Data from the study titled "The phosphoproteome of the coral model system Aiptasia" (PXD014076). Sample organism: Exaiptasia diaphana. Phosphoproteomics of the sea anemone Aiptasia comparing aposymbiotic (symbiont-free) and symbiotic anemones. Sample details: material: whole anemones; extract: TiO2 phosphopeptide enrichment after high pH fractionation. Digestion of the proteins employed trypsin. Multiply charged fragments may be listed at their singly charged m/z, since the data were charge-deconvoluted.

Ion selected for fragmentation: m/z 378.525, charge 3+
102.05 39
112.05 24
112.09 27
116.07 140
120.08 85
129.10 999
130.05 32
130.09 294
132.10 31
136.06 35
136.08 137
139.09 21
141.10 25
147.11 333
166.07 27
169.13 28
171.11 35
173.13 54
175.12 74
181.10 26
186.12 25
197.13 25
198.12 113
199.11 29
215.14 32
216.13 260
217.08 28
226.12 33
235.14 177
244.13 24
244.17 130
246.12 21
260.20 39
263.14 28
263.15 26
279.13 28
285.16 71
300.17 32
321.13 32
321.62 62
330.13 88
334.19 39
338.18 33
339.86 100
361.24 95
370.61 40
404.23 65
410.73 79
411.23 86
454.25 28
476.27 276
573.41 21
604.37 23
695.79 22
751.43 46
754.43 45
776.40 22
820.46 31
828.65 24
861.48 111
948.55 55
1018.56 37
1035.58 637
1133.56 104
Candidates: {"SKS[Phospho]FKDTLK": 0.98}
Molecular formula: C47H81N12O18P | Calculated monoisotopic mass: 1132.5529 Da | Explained intensity: 52% | Source protein: Class II aldolase/adducin N-terminal domain-containing protein (A0A913WXJ3) | Residues: 547-555 | Precursor neutral mass: 1132.553 Da | Order not shown by the fragments: S1-K2
Annotated peaks: 120.08 = F immonium, 129.10 = y1-H2O, 130.09 = y1-NH3, 147.11 = y1, 198.12 = b2-H2O, 199.11 = b2-NH3, 216.13 = b2, 260.20 = y2, 285.16 = b3-H3PO4, 338.18 = b6-H3PO4++, 361.24 = y3, 410.73 = y7-H3PO4++, 476.27 = y4, 604.37 = y5, 751.43 = y6, 776.40 = b7-H3PO4, 820.46 = y7-H3PO4, 948.55 = y8-H3PO4, 1133.56 = precursor